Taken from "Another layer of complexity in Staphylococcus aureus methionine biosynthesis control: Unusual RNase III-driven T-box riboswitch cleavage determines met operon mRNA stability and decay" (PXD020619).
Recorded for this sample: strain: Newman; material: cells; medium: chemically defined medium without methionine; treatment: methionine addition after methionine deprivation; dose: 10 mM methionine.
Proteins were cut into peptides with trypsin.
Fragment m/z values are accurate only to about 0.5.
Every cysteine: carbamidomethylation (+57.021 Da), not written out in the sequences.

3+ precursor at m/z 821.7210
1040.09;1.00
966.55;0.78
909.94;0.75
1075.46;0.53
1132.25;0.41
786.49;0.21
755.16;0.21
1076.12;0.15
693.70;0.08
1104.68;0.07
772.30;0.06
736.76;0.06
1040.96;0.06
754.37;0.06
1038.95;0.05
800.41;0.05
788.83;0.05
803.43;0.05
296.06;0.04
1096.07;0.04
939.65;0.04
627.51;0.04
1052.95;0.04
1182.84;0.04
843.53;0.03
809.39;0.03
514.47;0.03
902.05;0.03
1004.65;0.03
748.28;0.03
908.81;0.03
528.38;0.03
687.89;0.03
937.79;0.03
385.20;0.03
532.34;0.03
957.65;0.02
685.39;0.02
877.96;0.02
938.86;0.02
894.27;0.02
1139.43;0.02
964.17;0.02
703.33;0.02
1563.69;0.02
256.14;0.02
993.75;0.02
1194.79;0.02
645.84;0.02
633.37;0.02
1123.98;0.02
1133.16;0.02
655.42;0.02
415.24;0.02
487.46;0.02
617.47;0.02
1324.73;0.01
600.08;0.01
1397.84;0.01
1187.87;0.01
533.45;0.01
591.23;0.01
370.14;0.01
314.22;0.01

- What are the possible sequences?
  - VTLAFLCDAYDEEGVEGSK(+8)DAR(+10)	very high, 99%

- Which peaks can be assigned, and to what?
  256.14: y_2; 736.76: y_13 2+; 772.30: y_14 2+; 909.94: y_16 2+; 966.55: y_17 2+; 1040.09: y_18 2+; 1075.46: y_19 2+; 1132.25: y_20 2+; 1182.84: y_21 2+; 788.83: y_21 3+; 314.22: b_3; 385.20: b_4; 532.34: b_5; 1104.68: b_20 2+; 755.16: y_20 3+ or b_13-H2O 2+

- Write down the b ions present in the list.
  b3, b4, b5 and b20.

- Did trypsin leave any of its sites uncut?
  No.